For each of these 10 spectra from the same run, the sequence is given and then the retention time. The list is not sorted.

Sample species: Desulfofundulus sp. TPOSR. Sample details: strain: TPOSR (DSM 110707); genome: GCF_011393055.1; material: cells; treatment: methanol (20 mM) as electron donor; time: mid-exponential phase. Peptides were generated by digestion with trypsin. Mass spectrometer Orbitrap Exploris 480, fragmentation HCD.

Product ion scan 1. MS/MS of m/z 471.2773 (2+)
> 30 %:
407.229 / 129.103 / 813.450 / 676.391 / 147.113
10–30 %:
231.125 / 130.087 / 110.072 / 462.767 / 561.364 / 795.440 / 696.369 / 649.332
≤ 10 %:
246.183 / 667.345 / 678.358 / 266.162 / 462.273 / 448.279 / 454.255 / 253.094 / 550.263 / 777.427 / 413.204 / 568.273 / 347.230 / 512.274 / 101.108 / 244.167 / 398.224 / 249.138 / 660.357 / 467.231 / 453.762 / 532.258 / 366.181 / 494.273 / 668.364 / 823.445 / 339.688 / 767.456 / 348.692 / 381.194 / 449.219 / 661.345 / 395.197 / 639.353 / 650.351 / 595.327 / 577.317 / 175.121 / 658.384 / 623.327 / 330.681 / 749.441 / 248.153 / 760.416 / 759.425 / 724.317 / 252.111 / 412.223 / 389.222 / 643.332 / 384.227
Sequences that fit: {"KHDLTTVK": 0.99}
Matched peaks: a(1) = 101.108; imm H = 110.072; y(1)-H2O = 129.103; y(1)-NH3 = 130.087; y(1) = 147.113; y(2) = 246.183; b(2)-H2O = 248.153; b(2)-NH3 = 249.138; int. HD = 253.094; b(2) = 266.162; b(6)-H2O^2 = 339.688; y(3) = 347.230; b(6)^2 = 348.692; int. HDL = 366.181; b(3) = 381.194; b(7)-H2O^2 = 389.222; b(7)^2 = 398.224; y(7)^2 = 407.229; y(4) = 448.279; precursor-H2O^2 = 462.273; precursor-NH3^2 = 462.767; int. HDLT = 467.231; b(4) = 494.273; y(5) = 561.364; b(5)-H2O = 577.317; b(5) = 595.327; y(6)-H2O = 658.384; y(6) = 676.391; b(6)-H2O = 678.358; b(6) = 696.369; b(7)-H2O = 777.427; b(7) = 795.440; y(7) = 813.450
RT: 6.7 min

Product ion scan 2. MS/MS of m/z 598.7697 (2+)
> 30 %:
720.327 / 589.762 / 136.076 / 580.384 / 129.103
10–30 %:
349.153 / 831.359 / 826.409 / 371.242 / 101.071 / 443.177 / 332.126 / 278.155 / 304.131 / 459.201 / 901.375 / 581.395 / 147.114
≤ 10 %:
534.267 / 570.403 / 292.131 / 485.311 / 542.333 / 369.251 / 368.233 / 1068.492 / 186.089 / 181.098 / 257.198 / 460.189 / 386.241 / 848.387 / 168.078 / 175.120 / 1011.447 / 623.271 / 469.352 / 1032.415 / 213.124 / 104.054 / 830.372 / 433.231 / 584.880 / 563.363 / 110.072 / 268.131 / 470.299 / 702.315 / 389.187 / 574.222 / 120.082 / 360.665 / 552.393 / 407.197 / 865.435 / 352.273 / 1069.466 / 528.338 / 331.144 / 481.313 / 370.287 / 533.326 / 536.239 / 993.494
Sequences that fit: {"QGYQPSEEMK": 0.99}
Matched peaks: a(1) = 101.071; imm M = 104.054; y(1)-H2O = 129.103; imm Y = 136.076; y(1) = 147.114; b(2)-H2O = 168.078; b(2) = 186.089; y(2) = 278.155; int. YQ = 292.131; b(3)-H2O = 331.144; b(3)-NH3 = 332.126; b(3) = 349.153; y(6)^2 = 360.665; y(3)-H2O = 389.187; y(3) = 407.197; int. PSEE = 443.177; b(4)-H2O = 459.201; b(4)-NH3 = 460.189; y(4) = 536.239; int. PSEEM = 574.222; precursor-H2O^2 = 589.762; y(5) = 623.271; y(6)-H2O = 702.315; y(6) = 720.327; y(7)-H2O = 830.372; y(7)-NH3 = 831.359; y(7) = 848.387; b(8)-H2O = 901.375; y(8) = 1011.447; b(9)-H2O = 1032.415
RT: 12.9 min

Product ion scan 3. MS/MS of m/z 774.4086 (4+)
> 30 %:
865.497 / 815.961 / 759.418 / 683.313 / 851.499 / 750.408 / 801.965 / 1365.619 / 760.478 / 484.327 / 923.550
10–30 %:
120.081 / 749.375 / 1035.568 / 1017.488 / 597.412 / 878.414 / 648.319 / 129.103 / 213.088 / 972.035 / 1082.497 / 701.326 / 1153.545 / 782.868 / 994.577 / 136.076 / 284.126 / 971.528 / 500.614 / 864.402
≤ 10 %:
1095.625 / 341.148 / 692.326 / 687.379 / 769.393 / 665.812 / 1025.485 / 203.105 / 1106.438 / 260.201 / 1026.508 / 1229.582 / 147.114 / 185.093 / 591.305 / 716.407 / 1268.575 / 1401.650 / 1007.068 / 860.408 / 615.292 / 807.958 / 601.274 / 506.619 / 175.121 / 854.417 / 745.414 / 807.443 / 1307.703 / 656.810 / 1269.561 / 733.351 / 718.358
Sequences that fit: {"RFKFPIRTTPEGSIVPDAGFETGTDDLK": 0.99}
Matched peaks: imm F = 120.081; y(1)-H2O = 129.103; y(1) = 147.114; int. PD-CO = 185.093; int. TT = 203.105; int. PD = 213.088; y(2) = 260.201; int. PEG = 284.126; int. PDAG = 341.148; b(13)^3 = 506.619; y(5) = 591.305; y(6) = 648.319; y(13)^2 = 683.313; b(11)^2 = 687.379; y(7) = 749.375; b(13)-H2O^2 = 750.408; b(13)^2 = 759.418; y(22)^3 = 769.393; b(14)-NH3^2 = 807.443; b(14)^2 = 815.961; y(8)-H2O = 860.408; b(15)^2 = 865.497; y(8) = 878.414; b(17)^2 = 971.528; b(17)^2 M+1 = 972.035; b(18)^2 = 1007.068; y(9) = 1025.485; b(19)^2 = 1035.568; y(10) = 1082.497; y(11) = 1153.545; y(12) = 1268.575; y(13) = 1365.619
Likely co-fragmented peptide: YGKDHPVGYPDTAYYLPVIR, charge 3, m/z 775.40; its peaks: y(1) = 175.121; y(4) = 484.327; y(5) = 597.412; b(5) = 601.274; y(6) = 760.478; b(8) = 854.417; y(8) = 994.577; b(9) = 1017.488; y(9) = 1095.625; y(11) = 1307.703; b(13) = 1401.650
RT: 29.8 min

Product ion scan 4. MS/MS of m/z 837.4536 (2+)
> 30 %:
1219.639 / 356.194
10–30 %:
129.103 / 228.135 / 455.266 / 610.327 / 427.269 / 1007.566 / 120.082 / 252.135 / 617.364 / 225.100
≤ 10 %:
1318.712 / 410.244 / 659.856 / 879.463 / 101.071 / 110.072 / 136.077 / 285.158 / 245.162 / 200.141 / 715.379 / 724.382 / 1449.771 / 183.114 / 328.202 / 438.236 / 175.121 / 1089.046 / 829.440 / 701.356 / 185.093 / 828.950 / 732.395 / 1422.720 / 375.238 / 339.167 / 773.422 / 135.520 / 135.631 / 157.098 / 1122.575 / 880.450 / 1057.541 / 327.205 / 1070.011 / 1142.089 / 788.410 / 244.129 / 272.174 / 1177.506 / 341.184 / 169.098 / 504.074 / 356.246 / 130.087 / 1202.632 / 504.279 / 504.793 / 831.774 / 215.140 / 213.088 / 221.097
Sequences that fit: {"AGVQVPDKFDLELSR": 0.99}
Matched peaks: a(2) = 101.071; imm F = 120.082; int. GV-CO = 129.103; int. GV = 157.098; y(1) = 175.121; int. PD-CO = 185.093; a(3) = 200.141; int. PD = 213.088; b(3) = 228.135; int. DK = 244.129; int. GVQ = 285.158; int. VQV = 327.205; a(4) = 328.202; b(4)-NH3 = 339.167; int. PDK = 341.184; b(4) = 356.194; y(3) = 375.238; a(5) = 427.269; b(5)-NH3 = 438.236; b(5) = 455.266; y(4) = 504.279; y(10)^2 = 610.327; y(5) = 617.364; y(11)^2 = 659.856; y(12)-NH3^2 = 715.379; y(6) = 732.395; y(13)^2 = 773.422; precursor-NH3^2 = 828.950; y(7) = 879.463; y(8) = 1007.566; b(10) = 1057.541; y(9) = 1122.575; y(10)-NH3 = 1202.632; y(10) = 1219.639; y(11) = 1318.712
RT: 29.0 min

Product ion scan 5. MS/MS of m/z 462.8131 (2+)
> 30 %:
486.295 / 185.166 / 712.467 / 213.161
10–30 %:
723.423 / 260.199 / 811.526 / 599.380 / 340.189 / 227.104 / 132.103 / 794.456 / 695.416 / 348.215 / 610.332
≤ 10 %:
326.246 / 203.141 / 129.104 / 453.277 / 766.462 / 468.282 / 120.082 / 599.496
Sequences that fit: {"IVLLPEIK": 0.99}
Matched peaks: y(1)-H2O = 129.104; a(2) = 185.166; b(2) = 213.161; int. PE = 227.104; y(2) = 260.199; b(3) = 326.246; int. LPE = 340.189; int. LLPE = 453.277; y(4)-H2O = 468.282; y(4) = 486.295; y(5) = 599.380; y(6) = 712.467; y(7) = 811.526
RT: 31.8 min

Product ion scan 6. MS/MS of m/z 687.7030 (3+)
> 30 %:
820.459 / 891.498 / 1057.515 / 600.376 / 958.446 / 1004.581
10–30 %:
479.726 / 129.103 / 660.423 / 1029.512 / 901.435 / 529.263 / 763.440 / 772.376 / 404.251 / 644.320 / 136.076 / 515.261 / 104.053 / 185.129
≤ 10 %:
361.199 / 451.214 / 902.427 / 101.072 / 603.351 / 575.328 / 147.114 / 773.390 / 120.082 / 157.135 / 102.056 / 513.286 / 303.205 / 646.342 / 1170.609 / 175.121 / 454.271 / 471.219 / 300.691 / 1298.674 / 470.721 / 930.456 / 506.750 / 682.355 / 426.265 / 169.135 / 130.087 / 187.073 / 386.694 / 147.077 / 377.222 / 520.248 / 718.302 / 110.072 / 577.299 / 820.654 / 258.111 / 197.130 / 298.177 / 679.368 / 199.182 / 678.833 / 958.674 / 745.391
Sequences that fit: {"GVREAMQEGVLAGYPVTGVK": 0.99}
Matched peaks: imm Q = 101.072; imm E = 102.056; imm M = 104.053; a(2) = 129.103; y(1)-NH3 = 130.087; imm Y = 136.076; y(1) = 147.114; int. LA-CO = 157.135; int. PV-CO = 169.135; int. LA = 185.129; int. EG = 187.073; int. PV = 197.130; int. QE = 258.111; int. PVT = 298.177; y(6)^2 = 300.691; y(3) = 303.205; b(7)^2 = 386.694; y(4) = 404.251; b(8)^2 = 451.214; int. PVTGV = 454.271; b(9)-H2O^2 = 470.721; b(9)-NH3^2 = 471.219; b(9)^2 = 479.726; b(5) = 513.286; b(10)^2 = 529.263; y(6) = 600.376; b(6) = 644.320; y(7) = 763.440; b(7) = 772.376; y(8) = 820.459; y(9) = 891.498; b(8) = 901.435; a(9) = 930.456; b(9) = 958.446; y(10) = 1004.581; b(10) = 1057.515; b(11) = 1170.609; b(13) = 1298.674
RT: 28.8 min

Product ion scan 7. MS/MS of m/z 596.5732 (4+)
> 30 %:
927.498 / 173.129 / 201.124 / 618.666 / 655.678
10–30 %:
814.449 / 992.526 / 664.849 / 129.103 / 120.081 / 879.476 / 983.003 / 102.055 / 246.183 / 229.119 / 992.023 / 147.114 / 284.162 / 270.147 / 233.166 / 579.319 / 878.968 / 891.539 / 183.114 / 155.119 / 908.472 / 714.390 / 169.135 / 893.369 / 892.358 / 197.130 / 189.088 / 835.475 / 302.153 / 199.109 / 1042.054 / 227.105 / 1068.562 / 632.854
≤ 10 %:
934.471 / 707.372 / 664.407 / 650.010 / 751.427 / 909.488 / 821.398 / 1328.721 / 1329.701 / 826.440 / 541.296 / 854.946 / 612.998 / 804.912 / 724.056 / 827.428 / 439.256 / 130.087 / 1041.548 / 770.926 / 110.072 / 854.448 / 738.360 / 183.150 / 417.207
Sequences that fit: {"LSTVEPESLVHDLQKQGFEVK": 0.99}
Matched peaks: imm E = 102.055; imm H = 110.072; imm F = 120.081; y(1)-H2O = 129.103; y(1)-NH3 = 130.087; y(1) = 147.114; a(2) = 173.129; b(2)-H2O = 183.114; int. ST = 189.088; int. EP-CO = 199.109; b(2) = 201.124; int. EP = 227.105; int. VE = 229.119; y(2) = 246.183; b(3)-H2O = 284.162; y(5) = 579.319; y(16)^3 = 618.666; y(11)^2 = 664.849; y(6) = 707.372; y(12)^2 = 714.390; b(7)-H2O = 738.360; y(13)^2 = 770.926; y(14)^2 = 814.449; y(7) = 835.475; y(15)^2 = 878.968; y(15)^2 M+1 = 879.476; y(16)^2 = 927.498; y(17)-H2O^2 = 983.003; y(17)^2 = 992.023; y(17)^2 M+1 = 992.526; y(18)^2 = 1041.548; y(18)^2 M+1 = 1042.054; y(11) = 1328.721
RT: 33.6 min

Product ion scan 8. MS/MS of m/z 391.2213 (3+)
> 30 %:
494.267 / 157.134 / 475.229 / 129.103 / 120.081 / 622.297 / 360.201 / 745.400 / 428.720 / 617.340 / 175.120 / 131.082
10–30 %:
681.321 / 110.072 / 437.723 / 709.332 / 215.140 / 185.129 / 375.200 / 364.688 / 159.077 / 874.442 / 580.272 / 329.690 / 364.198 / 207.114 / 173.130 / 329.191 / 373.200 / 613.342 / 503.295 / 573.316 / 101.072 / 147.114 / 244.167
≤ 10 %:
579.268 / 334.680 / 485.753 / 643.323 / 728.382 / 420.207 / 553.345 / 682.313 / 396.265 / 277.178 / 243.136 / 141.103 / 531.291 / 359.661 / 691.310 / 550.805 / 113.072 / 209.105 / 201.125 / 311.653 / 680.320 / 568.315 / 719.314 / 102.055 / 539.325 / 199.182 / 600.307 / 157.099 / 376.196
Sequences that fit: {"AILEQNKAER": 0.99}
Matched peaks: imm Q = 101.072; imm E = 102.055; a(2) = 157.134; y(1) = 175.120; b(2) = 185.129; int. LE-CO = 215.140; int. LE = 243.136; y(6)-H2O^2 = 364.198; y(6)-NH3^2 = 364.688; y(6)^2 = 373.200; y(3) = 375.200; y(7)-H2O^2 = 428.720; y(7)^2 = 437.723; y(8)-NH3^2 = 485.753; y(8)^2 = 494.267; y(4) = 503.295; y(9)^2 = 550.805; y(5)-NH3 = 600.307; y(5) = 617.340; y(6) = 745.400; y(7) = 874.442
RT: 8.9 min

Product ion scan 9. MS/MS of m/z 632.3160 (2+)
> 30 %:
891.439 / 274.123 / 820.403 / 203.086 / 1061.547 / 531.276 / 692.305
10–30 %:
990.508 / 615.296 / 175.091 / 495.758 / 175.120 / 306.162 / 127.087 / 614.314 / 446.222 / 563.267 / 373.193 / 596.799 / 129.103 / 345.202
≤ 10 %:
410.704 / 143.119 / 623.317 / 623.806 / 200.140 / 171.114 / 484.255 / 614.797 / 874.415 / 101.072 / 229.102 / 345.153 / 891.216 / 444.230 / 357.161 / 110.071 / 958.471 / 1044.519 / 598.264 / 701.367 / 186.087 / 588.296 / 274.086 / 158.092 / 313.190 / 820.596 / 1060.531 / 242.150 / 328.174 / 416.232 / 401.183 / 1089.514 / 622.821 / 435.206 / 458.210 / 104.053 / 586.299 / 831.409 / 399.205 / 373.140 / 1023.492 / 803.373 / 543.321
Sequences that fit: {"AMAVAKEQEMR": 0.99}
Matched peaks: imm Q = 101.072; imm M = 104.053; int. AV-CO = 143.119; y(1)-NH3 = 158.092; int. AV = 171.114; a(2) = 175.091; y(1) = 175.120; int. AK = 200.140; b(2) = 203.086; int. AVA = 242.150; b(3) = 274.123; y(2) = 306.162; b(4) = 373.193; y(6)^2 = 410.704; a(5) = 416.232; y(3) = 435.206; b(5) = 444.230; y(7)^2 = 446.222; y(8)^2 = 495.758; y(9)^2 = 531.276; y(4) = 563.267; y(10)^2 = 596.799; precursor-H2O^2 = 623.317; precursor-NH3^2 = 623.806; y(5) = 692.305; b(7) = 701.367; y(6)-NH3 = 803.373; y(6) = 820.403; y(7)-NH3 = 874.415; y(7) = 891.439; b(9) = 958.471; y(8) = 990.508; y(9)-NH3 = 1044.519; y(9) = 1061.547; b(10) = 1089.514
RT: 10.4 min

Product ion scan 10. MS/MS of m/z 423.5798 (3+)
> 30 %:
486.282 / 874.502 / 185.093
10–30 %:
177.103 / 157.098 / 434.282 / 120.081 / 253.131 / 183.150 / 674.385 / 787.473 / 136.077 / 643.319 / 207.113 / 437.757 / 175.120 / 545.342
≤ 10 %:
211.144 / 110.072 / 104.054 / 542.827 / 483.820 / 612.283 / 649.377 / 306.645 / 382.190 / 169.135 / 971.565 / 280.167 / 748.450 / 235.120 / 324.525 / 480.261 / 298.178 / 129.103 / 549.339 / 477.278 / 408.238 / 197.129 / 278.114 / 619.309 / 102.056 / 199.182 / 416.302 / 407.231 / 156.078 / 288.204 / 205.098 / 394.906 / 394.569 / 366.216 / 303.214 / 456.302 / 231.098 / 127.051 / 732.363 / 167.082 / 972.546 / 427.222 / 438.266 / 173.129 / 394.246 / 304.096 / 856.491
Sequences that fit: {"SPLPSLEELKR": 0.99}
Matched peaks: imm E = 102.056; a(2) = 157.098; b(2)-H2O = 167.082; y(1) = 175.120; int. PL-CO = 183.150; b(2) = 185.093; int. PL = 211.144; b(3)-H2O = 280.167; b(3) = 298.178; y(2) = 303.214; y(8)^3 = 324.525; y(6)^2 = 394.246; y(10)^3 = 394.569; y(10)^3 M+1 = 394.906; y(3) = 416.302; int. PSLE = 427.222; y(7)^2 = 437.757; y(8)-H2O^2 = 477.278; y(8)^2 = 486.282; y(9)^2 = 542.827; y(4) = 545.342; y(5) = 674.385; y(6) = 787.473; y(7)-H2O = 856.491; y(7) = 874.502; y(8) = 971.565
RT: 24.9 min